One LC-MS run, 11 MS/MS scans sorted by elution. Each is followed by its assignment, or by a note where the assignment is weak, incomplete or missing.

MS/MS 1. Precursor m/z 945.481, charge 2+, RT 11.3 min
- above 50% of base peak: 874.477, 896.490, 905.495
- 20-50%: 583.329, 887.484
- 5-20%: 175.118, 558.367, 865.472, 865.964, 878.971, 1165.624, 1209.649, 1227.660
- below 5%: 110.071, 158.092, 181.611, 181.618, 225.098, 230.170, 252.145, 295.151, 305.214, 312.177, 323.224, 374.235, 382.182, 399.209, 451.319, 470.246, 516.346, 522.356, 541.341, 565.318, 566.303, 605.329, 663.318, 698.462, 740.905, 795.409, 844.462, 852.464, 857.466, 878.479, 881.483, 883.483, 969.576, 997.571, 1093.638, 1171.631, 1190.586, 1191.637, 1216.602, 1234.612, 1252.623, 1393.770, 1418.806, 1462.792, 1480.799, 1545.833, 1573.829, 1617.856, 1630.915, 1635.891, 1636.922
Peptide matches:
1. (tmtpro)-PRPATST(ph)PDLASHR	50%
2. (tmtpro)-PRPATS(ph)TPDLASHR	25%
3. (tmtpro)-PRPAT(ph)STPDLASHR	20%
These differ only in where the modification sits.
Measured neutral mass: 1888.947 Da
Interpreted peaks, assuming the first:
imm. H	110.071
y1-NH3	158.092
y1	175.118
internal SH	225.098
y2-NH3	295.151
intact tag	305.214
y2	312.177
y3-NH3	382.182
y3	399.209
y4	470.246
b2-NH3	541.341
b2	558.367
y5-H2O	565.318
y5-NH3	566.303
y5	583.329
b9-H3PO4(2+)	605.329
b12-H3PO4(2+)	740.905
y7	795.409
precursor-H3PO4(2+)	896.490
b7-H3PO4	997.571
b9-H3PO4	1209.649
y12-H3PO4	1234.612
b11-H3PO4	1393.770
b12-H3PO4	1480.799
b13-H3PO4	1617.856

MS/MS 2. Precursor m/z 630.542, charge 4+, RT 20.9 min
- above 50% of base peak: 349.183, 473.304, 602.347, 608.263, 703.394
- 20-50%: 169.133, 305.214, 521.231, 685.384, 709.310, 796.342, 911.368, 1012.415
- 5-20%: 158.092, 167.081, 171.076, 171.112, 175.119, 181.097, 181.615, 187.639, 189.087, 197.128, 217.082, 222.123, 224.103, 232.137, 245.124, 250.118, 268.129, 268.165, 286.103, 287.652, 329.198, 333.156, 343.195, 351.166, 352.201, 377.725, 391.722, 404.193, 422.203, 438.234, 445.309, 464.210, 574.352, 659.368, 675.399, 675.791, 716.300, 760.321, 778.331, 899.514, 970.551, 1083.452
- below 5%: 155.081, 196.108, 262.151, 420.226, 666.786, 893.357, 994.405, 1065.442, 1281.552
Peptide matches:
1. (tmtpro)-PAETPVATS(ph)PTATDSTSGDSSR	90%
Modified residues: a TMTpro tag on the N-terminus and phosphorylation on S9; Elemental formula: C93[13C]7H165N26[15N]2O45P; Measured neutral mass: 2518.139 Da
Interpreted peaks:
y1-NH3	158.092
internal PV-CO	169.133
internal ST-H2O	171.076
internal VA	171.112
y1	175.119
internal ST	189.087
internal PV	197.128
internal TD	217.082
y2-NH3	245.124
y2	262.151
internal PVA	268.165
intact tag	305.214
y3	349.183
a2	445.309
y4	464.210
b2	473.304
y5	521.231
a3	574.352
b3	602.347
y6	608.263
a4	675.399
y14-H3PO4(2+)	675.791
b4-H2O	685.384
b4	703.394
y7	709.310
y8-H2O	778.331
y8	796.342
y9-H2O	893.357
b6	899.514
y9	911.368
b7	970.551
y10-H2O	994.405
y10	1012.415
y11-H2O	1065.442
y11	1083.452
y13	1281.552

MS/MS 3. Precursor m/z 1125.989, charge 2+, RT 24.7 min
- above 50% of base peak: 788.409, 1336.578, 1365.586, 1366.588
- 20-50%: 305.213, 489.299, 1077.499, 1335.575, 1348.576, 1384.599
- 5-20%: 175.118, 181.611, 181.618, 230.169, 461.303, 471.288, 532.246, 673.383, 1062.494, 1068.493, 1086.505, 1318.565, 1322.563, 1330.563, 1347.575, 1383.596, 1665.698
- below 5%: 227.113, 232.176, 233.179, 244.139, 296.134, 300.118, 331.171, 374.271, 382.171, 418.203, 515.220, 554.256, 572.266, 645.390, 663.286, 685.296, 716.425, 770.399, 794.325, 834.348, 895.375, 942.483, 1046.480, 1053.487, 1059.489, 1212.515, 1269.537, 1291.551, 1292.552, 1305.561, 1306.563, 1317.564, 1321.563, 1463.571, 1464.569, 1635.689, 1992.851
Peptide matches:
1. (tmtpro)-PSPSDPGSGTATMMNSSS(ph)R	75%
2. (tmtpro)-PSPSDPGSGTATMMNSS(ph)SR	10%
These differ only in where the modification sits.
Measured neutral mass: 2249.963 Da
Interpreted peaks, assuming the first:
y1	175.118
y2-H3PO4	244.139
internal PSD	300.118
intact tag	305.213
y3-H3PO4	331.171
a1	374.271
y4-H3PO4	418.203
a2	461.303
b2-H2O	471.288
b2	489.299
y5-H3PO4	532.246
a4	645.390
y6-H3PO4	663.286
b4	673.383
b5-H2O	770.399
b5	788.409
y7-H3PO4	794.325
y8-H3PO4	895.375
b7	942.483
y14-H3PO4	1365.586
y14	1463.571
y14 13C	1464.569

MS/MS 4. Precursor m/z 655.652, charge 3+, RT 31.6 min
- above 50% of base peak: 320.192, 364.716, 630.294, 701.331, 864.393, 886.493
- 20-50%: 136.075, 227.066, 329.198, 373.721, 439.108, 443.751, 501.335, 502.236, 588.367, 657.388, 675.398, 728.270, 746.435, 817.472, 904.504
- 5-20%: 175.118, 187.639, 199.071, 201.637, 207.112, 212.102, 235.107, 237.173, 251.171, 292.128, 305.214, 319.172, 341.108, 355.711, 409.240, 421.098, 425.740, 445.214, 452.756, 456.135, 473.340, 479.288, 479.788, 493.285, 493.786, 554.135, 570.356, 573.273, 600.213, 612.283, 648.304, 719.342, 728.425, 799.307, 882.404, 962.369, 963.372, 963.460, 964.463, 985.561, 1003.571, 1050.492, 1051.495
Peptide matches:
1. (tmtpro)-PVSSAASVYAGAGGS(ph)GSR	95%
2. (tmtpro)-PVSSAASVYAGAGGSGS(ph)R	5%
These differ only in where the modification sits.
Modified residues: a TMTpro tag on the N-terminus and phosphorylation on S15; Elemental formula: C73[13C]7H131N22[15N]2O31P; Measured neutral mass: 1963.934 Da
Interpreted peaks, assuming the first:
imm. Y	136.075
y1	175.118
internal YA-CO	207.112
internal YA	235.107
internal YAG	292.128
intact tag	305.214
y3	319.172
y5-H3PO4	445.214
a2	473.340
b2	501.335
y6-H3PO4	502.236
b3-H2O	570.356
y7-H3PO4	573.273
b3	588.367
y6	600.213
y8-H3PO4	630.294
b4-H2O	657.388
b4	675.398
y9-H3PO4	701.331
y8	728.270
b5-H2O	728.425
b5	746.435
y9	799.307
b6	817.472
y10-H3PO4	864.393
b7-H2O	886.493
b7	904.504
y10	962.369
y10 13C	963.372
y11-H3PO4	963.460
y11-H3PO4 13C	964.463
b8-H2O	985.561
b8	1003.571
y12-H3PO4	1050.492
y12-H3PO4 13C	1051.495

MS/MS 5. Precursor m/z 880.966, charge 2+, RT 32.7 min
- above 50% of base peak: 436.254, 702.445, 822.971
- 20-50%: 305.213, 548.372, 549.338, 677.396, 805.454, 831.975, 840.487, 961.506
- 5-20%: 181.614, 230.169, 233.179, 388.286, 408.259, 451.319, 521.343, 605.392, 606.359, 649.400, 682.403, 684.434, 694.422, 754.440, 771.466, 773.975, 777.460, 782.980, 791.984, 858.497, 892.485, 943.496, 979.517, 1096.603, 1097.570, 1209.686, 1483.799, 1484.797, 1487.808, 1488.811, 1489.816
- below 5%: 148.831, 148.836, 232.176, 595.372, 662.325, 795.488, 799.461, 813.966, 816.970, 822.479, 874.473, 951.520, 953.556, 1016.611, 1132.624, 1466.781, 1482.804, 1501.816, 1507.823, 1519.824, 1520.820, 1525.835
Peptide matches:
1. (tmtpro)-MIGAQSS(ph)PGPK(tmtpro)	99%
Modified residues: a TMTpro tag on the N-terminus, phosphorylation on S7 and a TMTpro tag on K11; Elemental formula: C61[13C]14H128N15[15N]4O24PS; Measured neutral mass: 1759.917 Da
Interpreted peaks:
intact tag	305.213
a1	408.259
b1	436.254
y1	451.319
a2	521.343
y2	548.372
b2	549.338
y3	605.392
b3	606.359
a4	649.400
b4	677.396
y4-H2O	684.434
y4	702.445
y5-H3PO4	771.466
a5	777.460
b5	805.454
precursor-H3PO4(2+)	831.975
y6-H3PO4	858.497
b6-H2O	874.473
b6	892.485
b7-H3PO4	961.506

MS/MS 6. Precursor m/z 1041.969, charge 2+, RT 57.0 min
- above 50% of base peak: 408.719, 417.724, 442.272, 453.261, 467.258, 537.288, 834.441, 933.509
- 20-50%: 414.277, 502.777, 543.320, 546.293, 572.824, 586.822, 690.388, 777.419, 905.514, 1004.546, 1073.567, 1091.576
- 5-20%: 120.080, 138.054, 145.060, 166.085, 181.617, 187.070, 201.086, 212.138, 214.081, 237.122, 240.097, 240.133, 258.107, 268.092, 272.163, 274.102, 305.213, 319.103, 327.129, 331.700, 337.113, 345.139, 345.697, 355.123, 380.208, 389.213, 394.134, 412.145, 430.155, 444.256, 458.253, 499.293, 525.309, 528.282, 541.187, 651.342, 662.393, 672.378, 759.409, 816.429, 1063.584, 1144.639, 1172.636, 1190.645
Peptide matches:
1. (tmtpro)-HTFSGVASVES(ph)SSGEAF	45%
2. (tmtpro)-HTFSGVASVESS(ph)SGEAF	25%
3. (tmtpro)-HTFSGVASVESSS(ph)GEAF	20%
4. (tmtpro)-HTFSGVAS(ph)VESSSGEAF	10%
These differ only in where the modification sits.
Measured neutral mass: 2081.923 Da
Interpreted peaks, assuming the first:
imm. F	120.080
internal SG	145.060
y1	166.085
internal GE	187.070
internal EA	201.086
y2	237.122
internal GEA-H2O	240.097
internal GEA	258.107
internal SGE	274.102
intact tag	305.213
internal SGEA	345.139
a1	414.277
b1	442.272
b2-H2O	525.309
b8-H2O(2+)	537.288
b2	543.320
b8(2+)	546.293
b9-H2O(2+)	586.822
b10-H2O(2+)	651.342
a3	662.393
b3-H2O	672.378
b3	690.388
b4-H2O	759.409
b4	777.419
b5-H2O	816.429
b5	834.441
a6	905.514
b6	933.509
b7	1004.546
a8	1063.584
b8-H2O	1073.567
b8	1091.576
b9-H2O	1172.636
b9	1190.645

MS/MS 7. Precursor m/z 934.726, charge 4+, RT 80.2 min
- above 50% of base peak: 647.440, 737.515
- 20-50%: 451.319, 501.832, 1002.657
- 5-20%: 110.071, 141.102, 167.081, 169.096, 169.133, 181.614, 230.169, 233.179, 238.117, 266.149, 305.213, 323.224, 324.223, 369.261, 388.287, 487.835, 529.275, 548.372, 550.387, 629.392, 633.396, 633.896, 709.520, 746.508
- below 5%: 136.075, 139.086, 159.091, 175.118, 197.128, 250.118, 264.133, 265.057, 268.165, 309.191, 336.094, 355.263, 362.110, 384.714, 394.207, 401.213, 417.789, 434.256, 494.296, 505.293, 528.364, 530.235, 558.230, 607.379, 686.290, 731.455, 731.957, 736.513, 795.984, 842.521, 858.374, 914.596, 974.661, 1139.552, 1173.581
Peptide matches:
1. (tmtpro)-K(tmtpro)PPAPPS(ph)PVQSQS(ph)PSTNWS(ph)PAVPVK(tmtpro)	45%
2. (tmtpro)-K(tmtpro)PPAPPS(ph)PVQS(ph)QSPSTNWS(ph)PAVPVK(tmtpro)	10%
3. (tmtpro)-K(tmtpro)PPAPPS(ph)PVQSQSPS(ph)TNWS(ph)PAVPVK(tmtpro)	10%
4. (tmtpro)-K(tmtpro)PPAPPS(ph)PVQS(ph)QS(ph)PSTNWSPAVPVK(tmtpro)	5%
These differ only in where the modification sits.
Measured neutral mass: 3734.875 Da
Interpreted peaks, assuming the first:
internal PA-CO	141.102
imm. W	159.091
internal PA	169.096
internal PV-CO	169.133
internal PV	197.128
internal PS(ph)	265.057
internal PPA	266.149
internal PAV	268.165
intact tag	305.213
y3(2+)	324.223
internal S(ph)PA	336.094
internal PPS(ph)	362.110
b1(2+)	369.261
b2(2+)	417.789
y1	451.319
b4(2+)	501.832
y2	550.387
internal PPS(ph)PV	558.230
b7-H3PO4(2+)	633.396
b7-H3PO4(2+) 13C	633.896
y3	647.440
internal PPS(ph)PVQ	686.290
a1	709.520
b9-H3PO4(2+)	731.455
b9-H3PO4(2+) 13C	731.957
b1	737.515
y4	746.508
y6	914.596
a4	974.661
b4	1002.657

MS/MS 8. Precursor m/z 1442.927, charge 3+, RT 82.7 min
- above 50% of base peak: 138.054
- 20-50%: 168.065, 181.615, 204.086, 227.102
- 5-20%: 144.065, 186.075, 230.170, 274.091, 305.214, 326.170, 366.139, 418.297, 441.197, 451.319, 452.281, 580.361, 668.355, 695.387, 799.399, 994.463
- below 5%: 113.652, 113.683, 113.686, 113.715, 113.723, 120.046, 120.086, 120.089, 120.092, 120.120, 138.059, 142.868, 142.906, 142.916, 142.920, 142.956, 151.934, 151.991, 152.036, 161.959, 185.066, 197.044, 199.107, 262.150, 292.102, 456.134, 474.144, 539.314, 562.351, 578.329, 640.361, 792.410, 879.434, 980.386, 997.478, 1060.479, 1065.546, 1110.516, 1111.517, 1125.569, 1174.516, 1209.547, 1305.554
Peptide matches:
1. (tmtpro)-FSEMM(ox)NNMGGDEDVDLPEVDGADDDSQDS(ph)DDEK(tmtpro) as its M+1 isotope	85%
Modified residues: a TMTpro tag on the N-terminus, oxidation on M5, phosphorylation on S29 and a TMTpro tag on K33; Elemental formula: C158[13C]14H264N39[15N]4O78PS3; Measured neutral mass: 4325.759 Da (M+1 peak)
Interpreted peaks:
intact tag	305.214
y1	451.319
b1	452.281
b2	539.314
y2-H2O	562.351
y2	580.361
a3	640.361
b3	668.355
y3	695.387
y4-H2O	792.410
b4	799.399
y5-H3PO4	879.434
y6-H3PO4	994.463
b6	1060.479
b7-CH4SO	1110.516
b7-CH4SO 13C	1111.517
b7	1174.516
y8-H3PO4	1209.547
b8	1305.554

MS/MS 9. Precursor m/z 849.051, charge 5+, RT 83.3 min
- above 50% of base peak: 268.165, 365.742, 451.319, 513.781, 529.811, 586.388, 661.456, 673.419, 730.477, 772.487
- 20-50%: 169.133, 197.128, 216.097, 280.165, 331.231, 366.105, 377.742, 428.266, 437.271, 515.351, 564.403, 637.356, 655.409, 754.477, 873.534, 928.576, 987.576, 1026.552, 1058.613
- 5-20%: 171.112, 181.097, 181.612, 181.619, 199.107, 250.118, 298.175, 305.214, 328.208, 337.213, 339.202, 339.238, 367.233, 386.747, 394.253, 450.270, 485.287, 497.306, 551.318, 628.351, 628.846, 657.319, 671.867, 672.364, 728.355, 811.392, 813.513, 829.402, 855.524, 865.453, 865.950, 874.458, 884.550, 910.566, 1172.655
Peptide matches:
1. (tmtpro)-PLASVTNANTSSTQAAPVAVTTPTVSSGQATPTS(ph)PIK(tmtpro)	90%
Modified residues: a TMTpro tag on the N-terminus, phosphorylation on S34 and a TMTpro tag on K37; Elemental formula: C167[13C]14H305N44[15N]4O65P; Measured neutral mass: 4240.219 Da
Interpreted peaks:
internal PV-CO	169.133
internal VA	171.112
internal TP-H2O	181.097
internal PV	197.128
internal TP	199.107
internal TN	216.097
internal APV	268.165
internal PTV-H2O	280.165
internal PTV	298.175
intact tag	305.214
y3(2+)	331.231
internal AAPV	339.202
y4-H3PO4(2+)	365.742
internal PTS(ph)	366.105
internal PVAV	367.233
y1	451.319
y6(2+)	513.781
b2	515.351
y2	564.403
b3	586.388
b4-H2O	655.409
y3	661.456
b4	673.419
y4-H3PO4	730.477
b5-H2O	754.477
b5	772.487
b6-H2O	855.524
b6	873.534
y6-H3PO4	928.576
b7	987.576
y6	1026.552
b8	1058.613
b9	1172.655

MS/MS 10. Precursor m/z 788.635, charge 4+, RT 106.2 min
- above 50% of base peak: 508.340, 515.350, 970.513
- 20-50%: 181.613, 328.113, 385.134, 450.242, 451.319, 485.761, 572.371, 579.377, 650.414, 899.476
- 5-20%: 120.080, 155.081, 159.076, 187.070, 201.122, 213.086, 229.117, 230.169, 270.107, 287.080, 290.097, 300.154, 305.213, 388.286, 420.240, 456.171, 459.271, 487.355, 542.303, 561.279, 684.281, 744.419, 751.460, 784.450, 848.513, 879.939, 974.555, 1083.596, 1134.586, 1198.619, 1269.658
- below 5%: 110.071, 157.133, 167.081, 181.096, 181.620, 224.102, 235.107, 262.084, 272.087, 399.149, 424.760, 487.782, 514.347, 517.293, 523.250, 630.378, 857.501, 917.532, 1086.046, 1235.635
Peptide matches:
1. (tmtpro)-PIGPDDAIDALSSDFTC(cam)GS(ph)PTAAGK(tmtpro)	99%
Modified residues: a TMTpro tag on the N-terminus, carbamidomethylation on C17, phosphorylation on S19 and a TMTpro tag on K25; Elemental formula: C120[13C]14H214N29[15N]4O49PS; Measured neutral mass: 3150.511 Da
Interpreted peaks:
imm. F	120.080
internal GP	155.081
internal DA-CO	159.076
internal DA	187.070
internal LS	201.122
internal PD	213.086
internal ID	229.117
internal TC(cam)	262.084
internal GPD	270.107
internal SSD-H2O	272.087
internal SSD	290.097
internal DAI	300.154
intact tag	305.213
internal PDD	328.113
internal GPDD	385.134
internal PDDA	399.149
y6(2+)	424.760
y1	451.319
y7-H3PO4(2+)	459.271
a2	487.355
y8-H3PO4(2+)	487.782
y2	508.340
b2	515.350
b3	572.371
y3	579.377
y4	650.414
y5	751.460
b5	784.450
y6	848.513
b6	899.476
y7-H3PO4	917.532
b7	970.513
y8-H3PO4	974.555
b8	1083.596
y9-H3PO4	1134.586
b9	1198.619
y10-H3PO4	1235.635
b10	1269.658

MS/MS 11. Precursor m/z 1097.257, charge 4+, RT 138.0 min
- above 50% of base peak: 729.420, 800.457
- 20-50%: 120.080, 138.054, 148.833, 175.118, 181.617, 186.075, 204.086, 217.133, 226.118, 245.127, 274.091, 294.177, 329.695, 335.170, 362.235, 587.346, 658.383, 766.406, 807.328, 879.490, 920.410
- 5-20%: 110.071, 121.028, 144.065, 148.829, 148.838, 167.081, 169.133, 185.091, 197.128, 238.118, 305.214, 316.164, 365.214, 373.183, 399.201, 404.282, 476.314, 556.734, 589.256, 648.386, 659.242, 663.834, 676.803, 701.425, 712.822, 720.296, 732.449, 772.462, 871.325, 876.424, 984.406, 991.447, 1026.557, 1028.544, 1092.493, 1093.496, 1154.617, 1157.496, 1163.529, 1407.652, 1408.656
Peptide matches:
1. (tmtpro)-GPQAAAPPAS(ph)PEPFAHIQAVFAGSDDPFATALSMSEM(ox)DR as its M+1 isotope	40%
2. (tmtpro)-GPQAAAPPASPEPFAHIQ(deam)AVFAGS(ph)DDPFATALSMSEM(ox)DR	10%
3. (tmtpro)-GPQAAAPPASPEPFAHIQAVFAGSDDPFAT(ph)ALSMSEM(ox)DR as its M+1 isotope	5%
Measured neutral mass: 4384.999 Da (M+1 peak)
Interpreted peaks, assuming the first:
imm. H	110.071
imm. F	120.080
y1	175.118
intact tag	305.214
internal PFA	316.164
b1	362.235
y3-CH4SO	373.183
b3	587.346
y5-CH4SO	589.256
b4	658.383
internal PPAS(ph)PE	659.242
a5	701.425
y6-CH4SO	720.296
b5	729.420
a6	772.462
b6	800.457
y7-CH4SO	807.328
y7	871.325
b7-H2O	879.490
y8-CH4SO	920.410
y8	984.406
y9-CH4SO	991.447
y10-CH4SO	1092.493
y10-CH4SO 13C	1093.496
y11-CH4SO	1163.529
y13-CH4SO	1407.652
y13-CH4SO 13C	1408.656

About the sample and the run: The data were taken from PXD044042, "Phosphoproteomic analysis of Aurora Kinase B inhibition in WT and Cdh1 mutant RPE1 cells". Organism(s): Homo sapiens. The sample: strain: RPE1; material: cells; tmt mix: wild type and Cdh1 mutant, barasertib and untreated. Digestion enzyme: trypsin. Peptides were fragmented with HCD and the spectra were recorded on Orbitrap Eclipse.